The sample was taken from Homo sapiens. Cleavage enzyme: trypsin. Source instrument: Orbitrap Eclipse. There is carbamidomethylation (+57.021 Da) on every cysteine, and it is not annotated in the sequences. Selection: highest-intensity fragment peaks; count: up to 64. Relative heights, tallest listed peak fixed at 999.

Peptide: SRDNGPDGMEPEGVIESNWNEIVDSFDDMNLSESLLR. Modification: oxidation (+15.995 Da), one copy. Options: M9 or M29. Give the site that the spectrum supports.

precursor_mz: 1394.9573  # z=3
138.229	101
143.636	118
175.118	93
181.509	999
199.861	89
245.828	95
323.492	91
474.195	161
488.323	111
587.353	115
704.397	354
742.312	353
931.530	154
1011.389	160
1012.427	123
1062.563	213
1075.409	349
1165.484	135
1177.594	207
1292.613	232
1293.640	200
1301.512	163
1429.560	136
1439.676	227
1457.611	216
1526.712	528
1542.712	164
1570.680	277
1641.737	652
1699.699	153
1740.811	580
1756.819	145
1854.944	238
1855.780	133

Evidence: y13 at 1526.712, y14 at 1641.737 and y15 at 1740.811. Fits M9. Does not fit M29. Site = M9; peptide = SRDNGPDGM(+15.99)EPEGVIESNWNEIVDSFDDMNLSESLLR.

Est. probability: 99%
Assignments: y1 (175.118), y4 (488.323), y6 (704.397), b7 (742.312), y8 (931.530), y9 (1062.563), b10 (1075.409), b21 2+ (1165.484), y10 (1177.594), y11 (1292.613), b12 (1301.512), y12 (1439.676), b14 (1457.611), y13 (1526.712), b15 (1570.680), y14 (1641.737), b16 (1699.699), y15 (1740.811)